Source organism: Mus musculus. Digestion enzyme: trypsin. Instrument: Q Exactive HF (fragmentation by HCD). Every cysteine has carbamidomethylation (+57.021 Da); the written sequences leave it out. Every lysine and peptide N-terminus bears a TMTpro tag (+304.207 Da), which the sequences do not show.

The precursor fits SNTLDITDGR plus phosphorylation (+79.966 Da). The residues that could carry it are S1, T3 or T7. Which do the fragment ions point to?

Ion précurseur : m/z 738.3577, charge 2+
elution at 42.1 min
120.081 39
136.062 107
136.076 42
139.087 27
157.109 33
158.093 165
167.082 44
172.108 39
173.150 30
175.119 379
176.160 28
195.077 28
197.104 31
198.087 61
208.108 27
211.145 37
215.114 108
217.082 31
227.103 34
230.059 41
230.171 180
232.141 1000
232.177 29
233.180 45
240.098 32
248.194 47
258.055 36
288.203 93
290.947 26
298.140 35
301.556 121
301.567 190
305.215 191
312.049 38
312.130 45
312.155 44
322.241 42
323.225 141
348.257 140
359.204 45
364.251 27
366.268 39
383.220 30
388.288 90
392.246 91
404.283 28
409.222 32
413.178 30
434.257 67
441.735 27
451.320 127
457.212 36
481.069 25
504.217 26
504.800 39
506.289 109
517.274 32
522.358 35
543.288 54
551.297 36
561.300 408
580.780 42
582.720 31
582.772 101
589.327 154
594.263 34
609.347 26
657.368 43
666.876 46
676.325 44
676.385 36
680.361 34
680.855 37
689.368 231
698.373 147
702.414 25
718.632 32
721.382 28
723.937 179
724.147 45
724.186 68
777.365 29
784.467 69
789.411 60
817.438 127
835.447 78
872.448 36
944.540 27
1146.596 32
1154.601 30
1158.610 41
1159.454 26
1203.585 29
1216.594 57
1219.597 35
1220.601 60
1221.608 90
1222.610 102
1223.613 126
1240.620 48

T3, not S1, is consistent with b1 at 392.246 and b2 at 506.289. Fits T3, not T7: y5 at 561.300, y6 at 676.325 and y7 at 789.411. The residue carrying it is T3: SNT(ph)LDITDGR.

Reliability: 0.99
Identified fragments: 157.109 y1-H2O | 158.093 y1-NH3 | 175.119 y1 | 215.114 y2-NH3 | 232.141 y2 | 305.215 intact tag | 364.251 a1 | 392.246 b1 | 506.289 b2 | 543.288 y5-H2O | 561.300 y5 | 589.327 b3-H3PO4 | 676.325 y6 | 689.368 precursor-H3PO4²⁺ | 702.414 b4-H3PO4 | 789.411 y7 | 817.438 b5-H3PO4 | 872.448 y8-H3PO4 | 1146.596 b8-H3PO4